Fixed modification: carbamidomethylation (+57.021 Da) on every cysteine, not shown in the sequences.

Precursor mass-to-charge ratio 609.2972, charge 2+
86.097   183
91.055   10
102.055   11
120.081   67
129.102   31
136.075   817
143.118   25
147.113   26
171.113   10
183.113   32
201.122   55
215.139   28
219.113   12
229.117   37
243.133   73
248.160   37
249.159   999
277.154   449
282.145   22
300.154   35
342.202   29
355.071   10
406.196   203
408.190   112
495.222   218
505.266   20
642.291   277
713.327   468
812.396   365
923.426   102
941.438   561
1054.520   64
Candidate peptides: {"YLQ[Deamidated]VAFSCTK": "99%"}
Modifications: deamidation on Q3 | Formula: C55H84N12O17S | Explained intensity: 98% | Bond coverage: 9 of 9 | Organism: Nezara viridula | Measured neutral mass: 1216.580 Da | Residues whose order the peaks leave open: none
Fragment matches:
ion	m/z
imm. L/I	86.097
imm. F	120.081
y1-H2O	129.102
imm. Y	136.075
internal VA-CO	143.118
y1	147.113
internal VA	171.113
internal Q[Deamidated]V-CO	201.122
internal LQ[Deamidated]-CO	215.139
internal AF	219.113
internal Q[Deamidated]V	229.117
internal LQ[Deamidated]	243.133
y2	248.160
a2	249.159
b2	277.154
internal Q[Deamidated]VA	300.154
internal LQ[Deamidated]V	342.202
b3	406.196
y3	408.190
y4	495.222
b4	505.266
y5	642.291
y6	713.327
y7	812.396
y8-H2O	923.426
y8	941.438
y9	1054.520

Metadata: Taxonomy: Nezara viridula. Salivary gland proteomes of two phytophagous stink bugs, the invasive brown marmorated stink bug and the native southern green stink bug, were characterised by LC-MS/MS to compare salivary protein functions relevant to plant-insect interactions. This part of the dataset holds the southern green stink bug sample. Salivary glands from four mature females dissected, crushed and sonicated in extraction buffer; reduced, alkylated, cleaned up with a 2D Clean-Up Kit, digested in solution with trypsin; LC-MS/MS on Q Exactive Plus, positive ion mode. Sample conditions: material: salivary glands; sex and stage: mature female; extract: soluble protein extract, trypsin digest. The peptides come from proteins digested with trypsin. Data were collected on Q Exactive Plus.